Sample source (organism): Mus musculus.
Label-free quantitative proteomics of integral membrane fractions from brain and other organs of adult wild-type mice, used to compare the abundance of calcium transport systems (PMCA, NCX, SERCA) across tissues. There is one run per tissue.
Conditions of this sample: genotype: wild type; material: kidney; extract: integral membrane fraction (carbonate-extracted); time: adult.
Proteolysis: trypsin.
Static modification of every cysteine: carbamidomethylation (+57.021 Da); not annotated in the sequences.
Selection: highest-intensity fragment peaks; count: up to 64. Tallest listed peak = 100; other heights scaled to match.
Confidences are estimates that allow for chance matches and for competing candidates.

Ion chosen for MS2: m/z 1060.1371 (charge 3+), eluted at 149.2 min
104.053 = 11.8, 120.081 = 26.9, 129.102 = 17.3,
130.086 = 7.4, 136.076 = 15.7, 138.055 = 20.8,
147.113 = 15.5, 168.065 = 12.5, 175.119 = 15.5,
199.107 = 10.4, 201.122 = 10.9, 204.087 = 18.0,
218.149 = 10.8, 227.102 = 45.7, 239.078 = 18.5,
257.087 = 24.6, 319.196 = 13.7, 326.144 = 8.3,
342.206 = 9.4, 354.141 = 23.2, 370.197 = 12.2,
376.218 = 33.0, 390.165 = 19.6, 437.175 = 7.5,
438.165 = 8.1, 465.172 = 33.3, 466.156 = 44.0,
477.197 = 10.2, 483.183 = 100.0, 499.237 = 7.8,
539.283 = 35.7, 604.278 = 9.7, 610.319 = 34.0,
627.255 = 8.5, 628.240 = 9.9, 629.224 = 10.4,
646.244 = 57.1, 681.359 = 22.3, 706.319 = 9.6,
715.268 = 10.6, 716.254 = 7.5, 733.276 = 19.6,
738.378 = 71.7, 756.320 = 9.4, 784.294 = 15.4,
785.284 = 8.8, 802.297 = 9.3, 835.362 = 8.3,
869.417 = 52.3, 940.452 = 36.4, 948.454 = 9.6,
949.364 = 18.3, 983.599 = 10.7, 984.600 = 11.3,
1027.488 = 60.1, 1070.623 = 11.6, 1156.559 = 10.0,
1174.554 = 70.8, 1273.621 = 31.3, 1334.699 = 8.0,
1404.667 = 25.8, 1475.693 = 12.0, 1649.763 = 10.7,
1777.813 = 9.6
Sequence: [Formyl]-NNPEYSSFFGVMGASSAMVFSAMGAAYGTAK (prob. 0.90)
Modifications: formylation on the N-terminus; Explained intensity: 83%; Backbone bonds with an ion: 22 of 30
Marked peaks: {"immonium M": 104.05, "immonium F": 120.08, "y1-H2O": 129.10, "y1-NH3": 130.09, "immonium Y": 136.08, "y1": 147.11, "internal-PE-CO": 199.11, "y2-NH3": 201.12, "y2": 218.15, "internal-PE": 227.10, "b2-H2O": 239.08, "b2": 257.09, "y3": 319.20, "a3": 326.14, "b3": 354.14, "y4": 376.22, "internal-PEY": 390.17, "b4-H2O": 465.17, "b4-NH3": 466.16, "internal-PEYS": 477.20, "b4": 483.18, "y5": 539.28, "y6": 610.32, "b5-H2O": 628.24, "b5-NH3": 629.22, "b5": 646.24, "y7": 681.36, "b6-H2O": 715.27, "b6-NH3": 716.25, "b6": 733.28, "y8": 738.38, "b7-H2O": 802.30, "y9": 869.42, "y10": 940.45, "b8-H2O": 949.36, "y11": 1027.49, "y12-H2O": 1156.56, "y12": 1174.55, "y13": 1273.62, "y14": 1404.67, "y15": 1475.69, "y17": 1649.76, "y19": 1777.81}